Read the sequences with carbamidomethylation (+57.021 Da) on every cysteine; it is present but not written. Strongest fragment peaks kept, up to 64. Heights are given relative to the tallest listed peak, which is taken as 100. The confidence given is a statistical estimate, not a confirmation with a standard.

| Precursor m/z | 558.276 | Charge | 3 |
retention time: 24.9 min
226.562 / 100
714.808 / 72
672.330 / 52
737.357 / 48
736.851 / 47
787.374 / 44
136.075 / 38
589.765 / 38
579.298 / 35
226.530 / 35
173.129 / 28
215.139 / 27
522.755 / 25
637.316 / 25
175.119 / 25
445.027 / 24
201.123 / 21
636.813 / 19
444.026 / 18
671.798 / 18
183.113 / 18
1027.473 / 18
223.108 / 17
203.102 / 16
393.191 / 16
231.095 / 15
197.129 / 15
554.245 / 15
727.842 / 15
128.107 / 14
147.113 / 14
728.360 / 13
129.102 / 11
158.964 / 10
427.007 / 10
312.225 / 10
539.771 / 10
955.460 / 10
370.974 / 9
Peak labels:
173.129,a2
175.119,y1
183.113,b2-H2O
201.123,b2
522.755,y9++
579.298,y10++
636.813,y11++
637.316,y11++ 13C
672.330,y12++
727.842,y13-H2O++
736.851,y13++
737.357,y13++ 13C
787.374,y14++
955.460,y8-H2O
1027.473,y9-NH3
Likeliest peptide: VTEADIAEGEERPTR 99%
Mods: none
Elemental formula: C68H113N21O28
Monoisotopic mass: 1671.8064 Da
Cleavages seen: 7 of 14
Precursor neutral mass: 1671.806 Da

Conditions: The material is from Fomitopsis pinicola. Digested with trypsin. Spectra were acquired on Orbitrap Exploris 480.